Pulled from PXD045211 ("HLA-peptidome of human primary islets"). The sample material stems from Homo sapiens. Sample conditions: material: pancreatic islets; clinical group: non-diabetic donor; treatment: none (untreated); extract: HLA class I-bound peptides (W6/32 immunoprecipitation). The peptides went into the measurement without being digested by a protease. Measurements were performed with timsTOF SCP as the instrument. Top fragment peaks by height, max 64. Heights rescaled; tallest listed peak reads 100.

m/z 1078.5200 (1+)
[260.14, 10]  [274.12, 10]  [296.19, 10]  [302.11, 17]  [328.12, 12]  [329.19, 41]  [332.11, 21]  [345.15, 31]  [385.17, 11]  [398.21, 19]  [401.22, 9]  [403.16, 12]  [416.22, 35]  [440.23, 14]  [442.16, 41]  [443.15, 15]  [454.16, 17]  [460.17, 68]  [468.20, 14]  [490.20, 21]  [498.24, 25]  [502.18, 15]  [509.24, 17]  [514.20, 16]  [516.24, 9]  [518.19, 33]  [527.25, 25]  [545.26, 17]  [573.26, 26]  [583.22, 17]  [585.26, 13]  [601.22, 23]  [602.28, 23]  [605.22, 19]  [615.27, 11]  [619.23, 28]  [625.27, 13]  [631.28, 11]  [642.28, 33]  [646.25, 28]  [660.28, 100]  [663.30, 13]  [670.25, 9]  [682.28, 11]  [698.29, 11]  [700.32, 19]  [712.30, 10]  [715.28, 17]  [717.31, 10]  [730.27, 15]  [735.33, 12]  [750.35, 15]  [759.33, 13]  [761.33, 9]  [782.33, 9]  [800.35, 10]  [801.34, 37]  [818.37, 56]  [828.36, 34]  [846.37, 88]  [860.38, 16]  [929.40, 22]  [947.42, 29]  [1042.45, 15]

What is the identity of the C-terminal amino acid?
That is leucine or isoleucine (L/I).

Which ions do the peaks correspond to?
- b3, 329.19
- internal SED, 332.11
- internal QSE, 345.15
- b4-H2O, 398.21
- y3-H2O, 401.22
- internal DWT, 403.16
- b4, 416.22
- internal QSED, 460.17
- y4-H2O, 516.24
- internal SEDW, 518.19
- b5-H2O, 527.25
- b5, 545.26
- b6-H2O, 642.28
- b6, 660.28
- y5, 663.30
- a7, 818.37
- b7-H2O, 828.36
- b7, 846.37
- y7-H2O, 860.38
- b8-H2O, 929.40
- b8, 947.42

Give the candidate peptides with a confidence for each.
SLQSEDWTL
Confidence: 0.99

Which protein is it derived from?
TOM1-like protein 2 (TOM1L2, Q6ZVM7), residues 24 to 32.

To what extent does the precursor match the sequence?
From the calculated m/z, 1078.5051, an error of +13.8 ppm follows.